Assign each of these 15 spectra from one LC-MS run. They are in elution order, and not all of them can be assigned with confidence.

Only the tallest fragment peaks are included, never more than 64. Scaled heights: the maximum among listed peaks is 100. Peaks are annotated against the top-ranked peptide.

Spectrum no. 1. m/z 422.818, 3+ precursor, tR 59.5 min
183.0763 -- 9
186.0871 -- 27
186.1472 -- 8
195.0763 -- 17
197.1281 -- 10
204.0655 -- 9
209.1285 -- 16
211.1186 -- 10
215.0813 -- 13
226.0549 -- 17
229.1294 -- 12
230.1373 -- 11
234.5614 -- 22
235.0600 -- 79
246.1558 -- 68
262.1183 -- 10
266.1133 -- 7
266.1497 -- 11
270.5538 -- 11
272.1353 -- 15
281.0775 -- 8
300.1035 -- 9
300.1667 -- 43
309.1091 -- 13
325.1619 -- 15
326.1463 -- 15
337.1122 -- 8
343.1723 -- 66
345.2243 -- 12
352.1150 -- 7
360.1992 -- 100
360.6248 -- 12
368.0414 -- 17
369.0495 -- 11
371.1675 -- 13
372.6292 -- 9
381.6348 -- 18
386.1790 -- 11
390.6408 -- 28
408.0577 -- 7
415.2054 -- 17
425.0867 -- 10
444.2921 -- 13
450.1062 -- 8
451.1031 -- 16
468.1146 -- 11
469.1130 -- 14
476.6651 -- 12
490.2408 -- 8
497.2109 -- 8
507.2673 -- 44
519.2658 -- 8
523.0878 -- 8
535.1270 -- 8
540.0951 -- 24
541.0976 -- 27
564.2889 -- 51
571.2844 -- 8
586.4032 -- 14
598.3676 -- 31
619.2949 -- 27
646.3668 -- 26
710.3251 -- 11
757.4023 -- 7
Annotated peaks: 246.1558 y_2 +AR | 360.1992 y_3 +N | 507.2673 y_4 +F | 564.2889 y_5 +G | 186.0871 b_2 +NA | 540.0951 b_5 +EGD(+52.91) | 229.1294 y_2-NH3 | 343.1723 y_3-NH3 | 490.2408 y_4-NH3 | 710.3251 y_6-NH3
Best candidate: NAEGDYGFNAR, carrying an iron(III) ion in place of three protons (+52.911 Da) at an undetermined site
Confidence in the match: probable, 90%
Species: Chlorobaculum tepidum

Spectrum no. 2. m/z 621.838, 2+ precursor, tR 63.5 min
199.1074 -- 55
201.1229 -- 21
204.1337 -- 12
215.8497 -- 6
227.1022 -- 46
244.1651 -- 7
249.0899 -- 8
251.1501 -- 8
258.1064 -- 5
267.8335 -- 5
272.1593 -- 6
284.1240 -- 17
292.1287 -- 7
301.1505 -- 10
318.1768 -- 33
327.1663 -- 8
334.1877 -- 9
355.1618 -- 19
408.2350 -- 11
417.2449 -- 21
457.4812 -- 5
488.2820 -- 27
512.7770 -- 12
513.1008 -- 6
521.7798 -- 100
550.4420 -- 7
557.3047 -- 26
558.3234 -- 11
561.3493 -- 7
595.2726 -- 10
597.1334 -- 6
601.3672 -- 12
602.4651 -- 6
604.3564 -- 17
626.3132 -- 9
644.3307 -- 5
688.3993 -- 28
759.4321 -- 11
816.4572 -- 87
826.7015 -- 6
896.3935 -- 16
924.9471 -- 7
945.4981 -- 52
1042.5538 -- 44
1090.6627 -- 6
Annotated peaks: 204.1337 y_2 +GK | 318.1768 y_3 +N | 417.2449 y_4 +V | 488.2820 y_5 +A | 601.3672 y_6 +I | 688.3993 y_7 +S | 759.4321 y_8 +A | 816.4572 y_9 +G | 945.4981 y_10 +E | 1042.5538 y_11 +P | 521.7798 y_11++ | 201.1229 b_2 +VT | 301.1505 y_3-NH3 | 512.7770 y_11-H2O++ | 199.1074 int(TP) | 227.1022 int(PE) | 258.1064 int(EGA) | 272.1593 int(ASI) | 284.1240 int(PEG) | 355.1618 int(PEGA)
Best candidate: VTPEGASIAVNGK
Confidence in the match: secure, 99%
Elemental formula: C53H91N15O19 | Calculated monoisotopic mass: 1241.6616 Da | Species: Chlorobaculum tepidum | Order not shown by the fragments: V1-T2, G12-K13

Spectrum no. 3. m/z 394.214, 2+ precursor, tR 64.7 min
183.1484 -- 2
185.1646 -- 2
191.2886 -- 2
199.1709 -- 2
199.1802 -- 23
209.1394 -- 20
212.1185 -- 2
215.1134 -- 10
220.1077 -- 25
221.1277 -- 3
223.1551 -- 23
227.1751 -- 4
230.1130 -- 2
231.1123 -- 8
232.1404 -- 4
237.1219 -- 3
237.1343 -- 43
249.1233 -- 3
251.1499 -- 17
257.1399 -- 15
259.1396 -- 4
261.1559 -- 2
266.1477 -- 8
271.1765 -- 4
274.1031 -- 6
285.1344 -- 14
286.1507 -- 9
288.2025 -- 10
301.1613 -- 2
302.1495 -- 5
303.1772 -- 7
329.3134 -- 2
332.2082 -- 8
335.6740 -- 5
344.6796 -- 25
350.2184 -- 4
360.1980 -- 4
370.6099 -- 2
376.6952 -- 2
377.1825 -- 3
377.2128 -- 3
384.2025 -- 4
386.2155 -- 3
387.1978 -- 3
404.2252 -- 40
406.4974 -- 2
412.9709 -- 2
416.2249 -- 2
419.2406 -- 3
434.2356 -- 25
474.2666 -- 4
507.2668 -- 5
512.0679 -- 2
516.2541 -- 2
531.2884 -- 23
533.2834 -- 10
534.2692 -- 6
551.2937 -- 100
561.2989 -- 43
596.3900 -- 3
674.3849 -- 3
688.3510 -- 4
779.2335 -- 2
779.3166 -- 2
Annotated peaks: 232.1404 y_2 +GR | 303.1772 y_3 +A | 404.2252 y_4 +T | 551.2937 y_5 +F | 688.3510 y_6 +H | 344.6796 y_6++ | 237.1343 b_2 +VH | 384.2025 b_3 +F | 215.1134 y_2-NH3 | 286.1507 y_3-NH3 | 386.2155 y_4-H2O | 387.1978 y_4-NH3 | 533.2834 y_5-H2O | 534.2692 y_5-NH3 | 335.6740 y_6-H2O++ | 209.1394 a_2 | 221.1277 int(FT-CO) | 230.1130 int(TAG) | 231.1123 int(FT-H2O) | 249.1233 int(FT) | 257.1399 int(HF-CO) | 285.1344 int(HF) | 377.1825 int(FTAG)
Best candidate: VHFTAGR
Confidence in the match: secure, 99%
Elemental formula: C35H54N12O9 | Calculated monoisotopic mass: 786.4137 Da | Species: Chlorobaculum tepidum | Order not shown by the fragments: G6-R7

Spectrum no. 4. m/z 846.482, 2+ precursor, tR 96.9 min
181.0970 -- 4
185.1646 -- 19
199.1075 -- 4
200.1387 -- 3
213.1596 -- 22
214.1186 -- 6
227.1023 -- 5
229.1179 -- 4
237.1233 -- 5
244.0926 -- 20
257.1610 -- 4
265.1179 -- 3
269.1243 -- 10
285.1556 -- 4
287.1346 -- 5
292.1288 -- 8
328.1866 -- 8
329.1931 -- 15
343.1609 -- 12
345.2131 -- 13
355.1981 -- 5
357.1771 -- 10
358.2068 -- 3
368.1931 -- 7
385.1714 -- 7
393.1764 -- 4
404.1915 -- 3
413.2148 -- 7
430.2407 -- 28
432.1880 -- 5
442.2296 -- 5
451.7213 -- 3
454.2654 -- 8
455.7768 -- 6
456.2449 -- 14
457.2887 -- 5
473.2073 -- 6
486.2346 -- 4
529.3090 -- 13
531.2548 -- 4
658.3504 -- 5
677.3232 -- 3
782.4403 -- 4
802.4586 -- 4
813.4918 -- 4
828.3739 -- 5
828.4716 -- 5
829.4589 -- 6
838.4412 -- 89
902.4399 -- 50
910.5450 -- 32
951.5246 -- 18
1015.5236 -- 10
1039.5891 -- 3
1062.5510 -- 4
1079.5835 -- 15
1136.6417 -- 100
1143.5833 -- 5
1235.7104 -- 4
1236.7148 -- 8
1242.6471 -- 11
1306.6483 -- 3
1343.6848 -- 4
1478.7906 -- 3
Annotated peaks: 329.1931 y_3 +PGR | 457.2887 y_4 +K | 813.4918 y_8 | 910.5450 y_9 +P | 455.7768 y_9++ | 1039.5891 y_10 +E | 1136.6417 y_11 +P | 1235.7104 y_12 +V | 1478.7906 y_14 +DQ | 213.1596 b_2 +VI | 328.1866 b_3 +D | 456.2449 b_4 +Q | 185.1646 a_2 | 343.1609 int(DQV) | 355.1981 int(PGSI) | 357.1771 int(IDQ) | 454.2654 int(PGSIV) | 1236.7148 y_12 13C
Best candidate: VIDQVPEPGSIVKPGR picked at isotope +1
Confidence in the match: secure, 99%
Elemental formula: C75H127N21O23 | Calculated monoisotopic mass: 1689.9414 Da | Species: Chlorobaculum tepidum | Order not shown by the fragments: V1-I2, G9-V12, P14-R16

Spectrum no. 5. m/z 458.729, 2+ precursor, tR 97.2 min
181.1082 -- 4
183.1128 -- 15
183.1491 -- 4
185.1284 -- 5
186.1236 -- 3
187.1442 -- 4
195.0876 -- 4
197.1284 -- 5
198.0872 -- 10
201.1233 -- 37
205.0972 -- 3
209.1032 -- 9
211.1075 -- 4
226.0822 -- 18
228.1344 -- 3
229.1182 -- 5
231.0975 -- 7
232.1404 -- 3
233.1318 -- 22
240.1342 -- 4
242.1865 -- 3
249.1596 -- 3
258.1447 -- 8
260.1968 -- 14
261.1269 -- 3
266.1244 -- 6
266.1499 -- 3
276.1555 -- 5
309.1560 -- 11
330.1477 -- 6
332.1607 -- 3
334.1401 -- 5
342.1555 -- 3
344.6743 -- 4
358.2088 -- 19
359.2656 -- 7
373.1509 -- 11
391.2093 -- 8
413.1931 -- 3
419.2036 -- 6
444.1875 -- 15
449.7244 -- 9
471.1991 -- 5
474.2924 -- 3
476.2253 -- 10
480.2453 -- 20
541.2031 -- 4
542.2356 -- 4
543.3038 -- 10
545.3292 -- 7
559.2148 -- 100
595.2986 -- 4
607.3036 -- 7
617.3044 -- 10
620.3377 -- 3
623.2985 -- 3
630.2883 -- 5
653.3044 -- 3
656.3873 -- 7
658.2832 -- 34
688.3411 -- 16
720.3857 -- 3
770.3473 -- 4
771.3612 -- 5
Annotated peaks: 276.1555 y_2 +EK | 480.2453 y_4 +GF | 617.3044 y_5 +H | 309.1560 y_5++ | 688.3411 y_6 +A | 344.6743 y_6++ | 229.1182 b_2 +EV | 770.3473 b_7 | 258.1447 y_2-H2O | 211.1075 b_2-H2O | 419.2036 b_4-H2O | 476.2253 b_5-H2O | 623.2985 b_6-H2O | 201.1233 a_2 | 449.7244 prec-H2O++ | 266.1244 int(AHG) | 334.1401 int(GFE) | 342.1555 int(HGF) | 413.1931 int(AHGF) | 471.1991 int(HGFE)
Best candidate: EVAHGFEK
Confidence in the match: secure, 98%
Elemental formula: C41H61N11O13 | Calculated monoisotopic mass: 915.4450 Da | Species: Chlorobaculum tepidum | Order not shown by the fragments: E1-V2, G5-F6

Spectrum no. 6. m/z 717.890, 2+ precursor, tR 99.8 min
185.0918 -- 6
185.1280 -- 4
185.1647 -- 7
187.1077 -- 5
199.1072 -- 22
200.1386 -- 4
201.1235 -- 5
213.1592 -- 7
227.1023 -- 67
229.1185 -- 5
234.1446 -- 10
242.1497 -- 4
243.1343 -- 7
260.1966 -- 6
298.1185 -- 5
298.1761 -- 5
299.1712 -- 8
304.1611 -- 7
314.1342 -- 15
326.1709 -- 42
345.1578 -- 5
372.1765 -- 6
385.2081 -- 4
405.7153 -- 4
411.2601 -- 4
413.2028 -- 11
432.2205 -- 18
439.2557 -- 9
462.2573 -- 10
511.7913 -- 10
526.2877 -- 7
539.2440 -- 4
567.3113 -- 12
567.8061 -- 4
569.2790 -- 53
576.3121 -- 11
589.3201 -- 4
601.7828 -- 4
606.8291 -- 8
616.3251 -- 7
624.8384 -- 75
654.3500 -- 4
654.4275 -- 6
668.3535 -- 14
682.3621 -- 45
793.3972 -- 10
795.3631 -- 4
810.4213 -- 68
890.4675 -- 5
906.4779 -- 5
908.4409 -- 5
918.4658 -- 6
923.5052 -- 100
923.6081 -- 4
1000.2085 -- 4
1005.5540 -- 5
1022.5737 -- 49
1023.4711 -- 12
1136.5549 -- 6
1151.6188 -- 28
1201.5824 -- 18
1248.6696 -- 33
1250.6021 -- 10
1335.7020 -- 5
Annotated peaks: 304.1611 y_2 +ER | 432.2205 y_3 +Q | 569.2790 y_4 +H | 682.3621 y_5 +L | 810.4213 y_6 +Q | 405.7153 y_6++ | 923.5052 y_7 +L | 462.2573 y_7++ | 1022.5737 y_8 +V | 511.7913 y_8++ | 1151.6188 y_9 +E | 576.3121 y_9++ | 1248.6696 y_10 +P | 624.8384 y_10++ | 1335.7020 y_11 +S | 668.3535 y_11++ | 187.1077 b_2 +VS | 413.2028 b_4 +PE | 793.3972 y_6-NH3 | 906.4779 y_7-NH3 | 1005.5540 y_8-NH3 | 567.3113 y_9-H2O++ | 616.3251 y_10-NH3++ | 385.2081 a_4 | 185.0918 int(SP) | 185.1647 int(VL-CO) | 199.1072 int(PE-CO) | 201.1235 int(EV-CO) | 213.1592 int(VL) | 227.1023 int(PE) | 229.1185 int(EV) | 242.1497 int(LQ) | 314.1342 int(SPE) | 326.1709 int(PEV) | 439.2557 int(PEVL)
Best candidate: VSPEVLQLHQER
Confidence in the match: secure, 99%
Elemental formula: C62H103N19O20 | Calculated monoisotopic mass: 1433.7627 Da | Species: Chlorobaculum tepidum | Order not shown by the fragments: E11-R12

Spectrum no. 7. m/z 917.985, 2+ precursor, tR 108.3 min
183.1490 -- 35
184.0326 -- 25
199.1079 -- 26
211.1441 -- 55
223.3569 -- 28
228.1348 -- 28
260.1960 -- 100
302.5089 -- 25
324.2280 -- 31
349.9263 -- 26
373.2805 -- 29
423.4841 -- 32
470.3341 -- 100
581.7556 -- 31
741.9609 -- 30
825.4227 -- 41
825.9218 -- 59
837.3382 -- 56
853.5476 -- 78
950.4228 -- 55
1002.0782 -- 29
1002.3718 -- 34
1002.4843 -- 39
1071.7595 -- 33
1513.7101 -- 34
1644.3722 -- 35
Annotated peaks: 260.1960 y_2 +LK | 373.2805 y_3 +L | 470.3341 y_4 +P | 825.4227 y_15++ | 950.4228 b_9 | 324.2280 int(PLL) | 825.9218 y_15++ 13C
Best candidate: ALPESAHDEAITEPLLK picked at isotope +1
Confidence in the match: probable, 90%
Elemental formula: C81H132N20O28 | Calculated monoisotopic mass: 1832.9520 Da | Species: Chlorobaculum tepidum | Order not shown by the fragments: A1-L2, P3-E9, A10-E13, L16-K17

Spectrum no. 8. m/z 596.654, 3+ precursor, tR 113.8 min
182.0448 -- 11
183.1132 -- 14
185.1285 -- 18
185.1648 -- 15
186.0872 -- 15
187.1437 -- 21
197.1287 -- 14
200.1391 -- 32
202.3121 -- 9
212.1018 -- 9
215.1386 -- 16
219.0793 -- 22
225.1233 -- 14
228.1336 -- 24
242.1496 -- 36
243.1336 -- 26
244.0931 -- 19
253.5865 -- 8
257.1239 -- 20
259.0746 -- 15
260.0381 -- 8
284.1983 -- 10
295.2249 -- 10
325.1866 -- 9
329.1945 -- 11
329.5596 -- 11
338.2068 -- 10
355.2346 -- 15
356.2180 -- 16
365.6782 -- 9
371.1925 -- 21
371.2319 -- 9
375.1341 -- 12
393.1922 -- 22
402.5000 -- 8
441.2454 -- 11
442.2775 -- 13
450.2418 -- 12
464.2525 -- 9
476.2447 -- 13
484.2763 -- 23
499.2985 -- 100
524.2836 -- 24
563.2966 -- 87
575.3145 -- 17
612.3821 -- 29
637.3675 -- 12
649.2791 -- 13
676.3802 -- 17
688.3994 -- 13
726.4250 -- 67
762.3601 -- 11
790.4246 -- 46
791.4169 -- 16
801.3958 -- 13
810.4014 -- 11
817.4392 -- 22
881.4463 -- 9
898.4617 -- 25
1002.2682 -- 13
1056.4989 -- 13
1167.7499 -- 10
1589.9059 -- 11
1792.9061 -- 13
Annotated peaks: 393.1922 y_3 +AM(+15.99)R | 563.2966 y_5 +GI | 676.3802 y_6 +I | 790.4246 y_7 +N | 185.1285 b_2 +LA | 242.1496 b_3 +G | 441.2454 b_5 +QA | 898.4617 b_9 | 329.1945 y_3-CH4SO | 442.2775 y_4-CH4SO | 499.2985 y_5-CH4SO | 612.3821 y_6-CH4SO | 726.4250 y_7-CH4SO | 524.2836 b_6-H2O | 637.3675 b_7-H2O | 257.1239 int(AGQ) | 284.1983 int(IGI) | 355.2346 int(IGIA)
Best candidate: LAGQATINEVNIGIAM(+15.99)R picked at isotope +1
Confidence in the match: secure, 99%
Elemental formula: C75H131N23O25S | Calculated monoisotopic mass: 1785.9407 Da | Species: Chlorobaculum tepidum | Order not shown by the fragments: L1-A2, Q4-A5, T6-E9, G13-I14, A15-R17

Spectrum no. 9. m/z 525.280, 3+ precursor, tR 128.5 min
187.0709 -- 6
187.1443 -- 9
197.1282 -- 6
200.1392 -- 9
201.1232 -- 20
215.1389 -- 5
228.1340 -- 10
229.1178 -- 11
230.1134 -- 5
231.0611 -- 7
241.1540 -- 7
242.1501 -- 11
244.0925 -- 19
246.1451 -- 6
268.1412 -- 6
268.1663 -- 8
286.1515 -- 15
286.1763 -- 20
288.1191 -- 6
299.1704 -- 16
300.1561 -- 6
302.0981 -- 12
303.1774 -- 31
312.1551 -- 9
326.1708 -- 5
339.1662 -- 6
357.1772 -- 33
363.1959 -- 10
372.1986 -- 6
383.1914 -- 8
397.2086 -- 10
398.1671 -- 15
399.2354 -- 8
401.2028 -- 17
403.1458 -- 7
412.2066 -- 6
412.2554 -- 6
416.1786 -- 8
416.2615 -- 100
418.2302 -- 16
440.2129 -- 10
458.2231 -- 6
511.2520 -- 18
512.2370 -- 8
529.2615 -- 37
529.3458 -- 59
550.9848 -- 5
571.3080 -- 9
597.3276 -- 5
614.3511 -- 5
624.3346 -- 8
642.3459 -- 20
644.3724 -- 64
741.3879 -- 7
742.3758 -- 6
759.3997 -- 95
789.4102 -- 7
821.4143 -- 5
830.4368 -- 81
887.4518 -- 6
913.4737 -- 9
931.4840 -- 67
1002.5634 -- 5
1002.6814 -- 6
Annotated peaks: 303.1774 y_2 +QR | 416.2615 y_3 +L | 529.3458 y_4 +I | 644.3724 y_5 +D | 759.3997 y_6 +D | 830.4368 y_7 +A | 931.4840 y_8 +T | 286.1763 b_3 +TAL | 401.2028 b_4 +D | 529.2615 b_5 +Q | 642.3459 b_6 +I | 286.1515 y_2-NH3 | 399.2354 y_3-NH3 | 741.3879 y_6-H2O | 742.3758 y_6-NH3 | 913.4737 y_8-H2O | 268.1663 b_3-H2O | 383.1914 b_4-H2O | 511.2520 b_5-H2O | 512.2370 b_5-NH3 | 624.3346 b_6-H2O | 614.3511 a_6 | 187.0709 int(AD) | 187.1443 int(IT-CO) | 197.1282 int(IT-H2O) | 201.1232 int(LD-CO) | 215.1389 int(IT) | 229.1178 int(LD) | 231.0611 int(DD) | 242.1501 int(QI) | 244.0925 int(DQ) | 288.1191 int(TAD) | 300.1561 int(ALD) | 302.0981 int(ADD) | 357.1772 int(LDQ) | 403.1458 int(TADD) | 458.2231 int(DQIT)
Best candidate: TALDQITADDILQR picked at isotope +1
Confidence in the match: secure, 99%
Elemental formula: C66H113N19O25 | Calculated monoisotopic mass: 1571.8155 Da | Species: Chlorobaculum tepidum | Order not shown by the fragments: T1-L3, Q13-R14

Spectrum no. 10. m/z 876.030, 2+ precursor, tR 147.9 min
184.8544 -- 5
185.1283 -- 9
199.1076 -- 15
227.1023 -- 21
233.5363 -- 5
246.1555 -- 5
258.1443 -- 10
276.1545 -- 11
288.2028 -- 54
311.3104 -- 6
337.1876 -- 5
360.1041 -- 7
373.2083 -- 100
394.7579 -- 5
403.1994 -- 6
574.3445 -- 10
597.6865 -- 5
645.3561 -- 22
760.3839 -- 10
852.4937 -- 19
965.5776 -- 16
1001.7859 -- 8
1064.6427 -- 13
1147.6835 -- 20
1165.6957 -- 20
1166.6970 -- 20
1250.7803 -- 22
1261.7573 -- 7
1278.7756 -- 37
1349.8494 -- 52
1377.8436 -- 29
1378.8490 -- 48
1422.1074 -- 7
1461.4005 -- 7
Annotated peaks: 276.1545 y_2 +EK | 373.2083 y_3 +P | 185.1283 b_2 +IA | 852.4937 b_8 | 965.5776 b_9 +L | 1064.6427 b_10 +V | 1165.6957 b_11 +T | 1278.7756 b_12 +L | 1377.8436 b_13 +V | 258.1443 y_2-H2O | 1147.6835 b_11-H2O | 574.3445 b_11-H2O++ | 1261.7573 b_12-NH3 | 1250.7803 a_12 | 1349.8494 a_13 | 199.1076 int(PE-CO) | 227.1023 int(PE) | 1166.6970 b_11 13C | 1378.8490 b_13 13C
Best candidate: IALSVRPDLVTLVPEK picked at isotope +1
Confidence in the match: secure, 99%
Elemental formula: C80H140N20O23 | Calculated monoisotopic mass: 1749.0400 Da | Species: Chlorobaculum tepidum | Order not shown by the fragments: I1-A2, L3-D8, E15-K16

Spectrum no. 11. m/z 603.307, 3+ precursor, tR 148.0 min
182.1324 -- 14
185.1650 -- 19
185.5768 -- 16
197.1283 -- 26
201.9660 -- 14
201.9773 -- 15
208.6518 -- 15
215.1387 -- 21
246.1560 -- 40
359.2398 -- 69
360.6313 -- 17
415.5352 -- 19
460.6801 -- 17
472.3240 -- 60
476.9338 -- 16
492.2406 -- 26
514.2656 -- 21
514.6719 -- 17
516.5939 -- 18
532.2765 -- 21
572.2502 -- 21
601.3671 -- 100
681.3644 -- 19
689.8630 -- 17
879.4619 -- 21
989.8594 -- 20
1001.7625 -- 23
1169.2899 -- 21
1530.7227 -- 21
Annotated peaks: 246.1560 y_2 +AR | 359.2398 y_3 +L | 472.3240 y_4 +I | 601.3671 y_5 +E | 532.2765 b_5 | 514.2656 b_5-H2O
Best candidate: SPFSLM(+15.99)LDNGQEILAR picked at isotope +1
Confidence in the match: probable, 90%
Elemental formula: C78H127N21O26S | Calculated monoisotopic mass: 1805.8982 Da | Species: Chlorobaculum tepidum | Order not shown by the fragments: S1-L5, M6-Q11, A15-R16

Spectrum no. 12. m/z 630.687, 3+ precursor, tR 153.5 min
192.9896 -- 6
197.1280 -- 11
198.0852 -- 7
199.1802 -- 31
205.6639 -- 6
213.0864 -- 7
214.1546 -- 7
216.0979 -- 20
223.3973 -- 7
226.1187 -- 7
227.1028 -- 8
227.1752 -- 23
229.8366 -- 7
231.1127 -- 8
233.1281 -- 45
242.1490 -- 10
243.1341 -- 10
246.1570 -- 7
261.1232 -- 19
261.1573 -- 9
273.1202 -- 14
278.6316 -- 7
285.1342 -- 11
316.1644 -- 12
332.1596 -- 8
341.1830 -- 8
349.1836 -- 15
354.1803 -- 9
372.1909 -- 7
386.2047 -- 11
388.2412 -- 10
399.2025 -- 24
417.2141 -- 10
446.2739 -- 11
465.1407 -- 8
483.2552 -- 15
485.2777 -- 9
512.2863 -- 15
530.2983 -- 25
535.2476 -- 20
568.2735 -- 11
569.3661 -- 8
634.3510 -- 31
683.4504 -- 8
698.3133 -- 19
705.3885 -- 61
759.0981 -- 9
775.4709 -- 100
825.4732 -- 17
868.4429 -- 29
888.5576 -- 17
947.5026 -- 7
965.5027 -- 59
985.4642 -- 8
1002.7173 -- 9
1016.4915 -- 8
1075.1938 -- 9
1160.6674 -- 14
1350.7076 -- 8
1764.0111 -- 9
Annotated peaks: 246.1570 y_2 +AR | 446.2739 y_4 +SI | 634.3510 y_6 +ST | 705.3885 y_7 +A | 868.4429 y_8 +Y | 965.5027 y_9 +P | 483.2552 y_9++ | 227.1752 b_2 +LL | 825.4732 b_8 | 530.2983 y_5-NH3 | 947.5026 y_9-H2O | 199.1802 a_2 | 242.1490 int(AGL) | 332.1596 int(PYA)
Best candidate: LLLEAGLDVPYASTSIAR picked at isotope +1
Confidence in the match: probable, 90%
Elemental formula: C85H141N21O27 | Calculated monoisotopic mass: 1888.0306 Da | Species: Chlorobaculum tepidum | Order not shown by the fragments: L3-D8, S13-T14, S15-I16, A17-R18

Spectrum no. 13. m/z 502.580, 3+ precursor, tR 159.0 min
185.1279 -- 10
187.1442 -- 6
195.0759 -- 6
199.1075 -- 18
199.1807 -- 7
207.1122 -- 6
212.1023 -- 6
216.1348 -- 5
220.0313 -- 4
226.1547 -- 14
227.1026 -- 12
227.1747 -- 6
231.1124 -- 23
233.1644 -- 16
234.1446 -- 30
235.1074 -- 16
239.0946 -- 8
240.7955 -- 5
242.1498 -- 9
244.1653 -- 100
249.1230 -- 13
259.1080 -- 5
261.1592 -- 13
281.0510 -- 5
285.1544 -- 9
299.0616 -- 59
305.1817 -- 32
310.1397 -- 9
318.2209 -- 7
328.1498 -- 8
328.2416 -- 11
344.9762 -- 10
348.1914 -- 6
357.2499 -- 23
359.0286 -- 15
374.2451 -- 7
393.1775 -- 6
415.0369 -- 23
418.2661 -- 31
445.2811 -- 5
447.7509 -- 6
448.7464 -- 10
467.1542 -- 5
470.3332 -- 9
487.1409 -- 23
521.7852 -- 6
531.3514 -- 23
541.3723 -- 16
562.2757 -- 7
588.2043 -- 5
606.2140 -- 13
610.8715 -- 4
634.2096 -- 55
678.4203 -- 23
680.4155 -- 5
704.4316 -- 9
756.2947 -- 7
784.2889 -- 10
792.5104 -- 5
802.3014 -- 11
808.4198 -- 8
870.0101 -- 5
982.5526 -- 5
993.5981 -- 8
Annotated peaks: 244.1653 y_2 +PK | 357.2499 y_3 +L | 470.3332 y_4 +I | 541.3723 y_5 +A | 704.4316 y_6 +Y | 487.1409 b_4 | 634.2096 b_5 +F | 802.3014 b_7 +PA | 226.1547 y_2-H2O | 784.2889 b_7-H2O | 606.2140 a_5 | 348.1914 int(YAI)
Best candidate: EFADFPAYAILPK + an aluminium ion in place of three protons (+23.958 Da) (site open)
Confidence in the match: probable, 90%
Species: Chlorobaculum tepidum

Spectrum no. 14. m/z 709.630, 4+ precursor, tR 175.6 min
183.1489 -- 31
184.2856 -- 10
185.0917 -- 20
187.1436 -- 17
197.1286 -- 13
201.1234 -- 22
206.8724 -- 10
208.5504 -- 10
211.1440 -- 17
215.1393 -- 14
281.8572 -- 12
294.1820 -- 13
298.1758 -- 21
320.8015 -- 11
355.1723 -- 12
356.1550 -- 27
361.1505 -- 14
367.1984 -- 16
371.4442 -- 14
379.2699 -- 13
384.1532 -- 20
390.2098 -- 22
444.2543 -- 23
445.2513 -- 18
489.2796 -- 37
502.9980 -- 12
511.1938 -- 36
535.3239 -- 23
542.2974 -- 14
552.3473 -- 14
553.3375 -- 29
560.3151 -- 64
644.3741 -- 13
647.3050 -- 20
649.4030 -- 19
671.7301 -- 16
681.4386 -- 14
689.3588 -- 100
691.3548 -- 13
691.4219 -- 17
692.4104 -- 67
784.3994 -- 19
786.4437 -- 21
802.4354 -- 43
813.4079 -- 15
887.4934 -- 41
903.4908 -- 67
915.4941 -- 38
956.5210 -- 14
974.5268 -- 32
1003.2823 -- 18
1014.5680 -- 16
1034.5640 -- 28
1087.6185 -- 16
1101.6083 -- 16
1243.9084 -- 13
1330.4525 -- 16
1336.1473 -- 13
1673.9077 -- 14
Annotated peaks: 390.2098 y_3 +QSR | 489.2796 y_4 +V | 560.3151 y_5 +A | 689.3588 y_6 +E | 802.4354 y_7 +L | 903.4908 y_8 +T | 974.5268 y_9 +A | 1087.6185 y_10 +L | 915.4941 b_9 | 1014.5680 b_10 +V | 1101.6083 b_11 +S | 956.5210 y_9-H2O | 784.3994 b_8-H2O | 298.1758 int(PIS) | 647.3050 int(PLSSFD)
Best candidate: AAM(+15.99)KPISSLVSPLSSFDLATLEAVQSR picked at isotope +1
Confidence in the match: probable, 90%
Elemental formula: C124H208N32O41S | Calculated monoisotopic mass: 2833.4895 Da | Species: Chlorobaculum tepidum | Order not shown by the fragments: A1-L9, P12-D17, Q25-R27

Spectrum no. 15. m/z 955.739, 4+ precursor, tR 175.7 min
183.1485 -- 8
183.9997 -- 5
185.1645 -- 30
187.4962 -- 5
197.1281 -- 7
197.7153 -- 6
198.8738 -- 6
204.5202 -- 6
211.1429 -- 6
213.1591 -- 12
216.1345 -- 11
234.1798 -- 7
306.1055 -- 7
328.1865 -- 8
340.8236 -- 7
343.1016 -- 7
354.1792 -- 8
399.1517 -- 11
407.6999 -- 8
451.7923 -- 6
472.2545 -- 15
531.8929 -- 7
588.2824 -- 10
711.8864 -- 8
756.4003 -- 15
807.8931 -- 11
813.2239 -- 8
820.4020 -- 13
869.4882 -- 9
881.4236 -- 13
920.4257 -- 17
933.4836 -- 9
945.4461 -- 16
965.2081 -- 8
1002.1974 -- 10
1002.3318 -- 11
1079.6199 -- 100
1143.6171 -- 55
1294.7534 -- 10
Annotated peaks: 820.4020 y_7 | 933.4836 y_8 +I | 1143.6171 y_10 +PI | 213.1591 b_2 +VI | 328.1865 b_3 +D | 756.4003 y_7-CH4SO | 869.4882 y_8-CH4SO | 1079.6199 y_10-CH4SO | 1294.7534 y_12-CH4SO | 185.1645 a_2 | 399.1517 int(DPGE) | 472.2545 int(PVFQ)
Best candidate: VIDPGEDLHRDPWNTPVFQIMSKPIISINPSM(+15.99)R picked at isotope +1
Confidence in the match: uncertain, 55%

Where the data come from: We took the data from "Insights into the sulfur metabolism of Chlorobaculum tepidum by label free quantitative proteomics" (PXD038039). The sample was sourced from Chlorobaculum tepidum TLS. Sample details: material: whole cell lysate; time: 40 hours post incubation. The digesting enzyme was trypsin. For these spectra the fragmentation method was HCD.